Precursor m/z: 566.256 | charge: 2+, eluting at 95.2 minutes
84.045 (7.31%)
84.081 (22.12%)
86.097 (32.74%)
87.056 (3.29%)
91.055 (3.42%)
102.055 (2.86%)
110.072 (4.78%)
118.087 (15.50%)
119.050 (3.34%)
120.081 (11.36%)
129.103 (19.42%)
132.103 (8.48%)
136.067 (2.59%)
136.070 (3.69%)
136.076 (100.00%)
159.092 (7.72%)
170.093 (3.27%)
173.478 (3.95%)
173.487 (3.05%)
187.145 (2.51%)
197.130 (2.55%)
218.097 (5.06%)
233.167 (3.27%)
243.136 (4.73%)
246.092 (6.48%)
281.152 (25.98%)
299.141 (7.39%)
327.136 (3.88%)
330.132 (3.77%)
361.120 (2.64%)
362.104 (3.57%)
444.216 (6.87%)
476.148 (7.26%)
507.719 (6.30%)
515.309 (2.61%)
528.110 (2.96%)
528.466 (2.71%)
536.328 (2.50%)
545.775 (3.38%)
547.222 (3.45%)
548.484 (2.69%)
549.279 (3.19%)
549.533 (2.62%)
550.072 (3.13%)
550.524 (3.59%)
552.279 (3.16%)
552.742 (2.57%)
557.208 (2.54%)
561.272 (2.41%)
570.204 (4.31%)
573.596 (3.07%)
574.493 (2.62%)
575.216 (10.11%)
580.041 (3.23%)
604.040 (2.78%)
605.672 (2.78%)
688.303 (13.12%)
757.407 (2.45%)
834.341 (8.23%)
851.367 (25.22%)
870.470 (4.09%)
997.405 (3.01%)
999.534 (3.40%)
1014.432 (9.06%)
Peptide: NMDDVIYYV (99%)
Chemical formula: C51H74N10O17S
Calculated mass: 1130.4954 Da
Explained intensity: 61%
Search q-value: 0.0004
Protein's organism: Homo sapiens
Observed mass: 1130.497 Da
Peak annotations: 86.097 -> imm(L/I) | 87.056 -> a(1) | 118.087 -> y(1) | 136.076 -> imm(Y) | 218.097 -> a(2) | 246.092 -> b(2) | 281.152 -> y(2) | 299.141 -> internal YY-CO | 327.136 -> internal YY | 330.132 -> internal DDV | 361.120 -> b(3) | 362.104 -> internal MDD | 444.216 -> y(3) | 476.148 -> b(4) | 547.222 -> a(5) | 557.208 -> b(5)-H2O | 575.216 -> b(5) | 688.303 -> b(6) | 834.341 -> b(7)-NH3 | 851.367 -> b(7) | 997.405 -> b(8)-NH3 | 1014.432 -> b(8)

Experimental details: The sample was obtained from Homo sapiens. Sample conditions: run type: fraction series; strain: SK-N-MC expressing HLA-A*02:01; material: cells; health: Ewing sarcoma; treatment: interferon gamma; dose: 100 IU/mL; time: 24 h; extract: HLA class I peptides (bb7.2 immunoprecipitation); fraction: 8. Prep note: protease digestion skipped. The mass spectrometer used was Orbitrap Fusion, with HCD as the fragmentation method.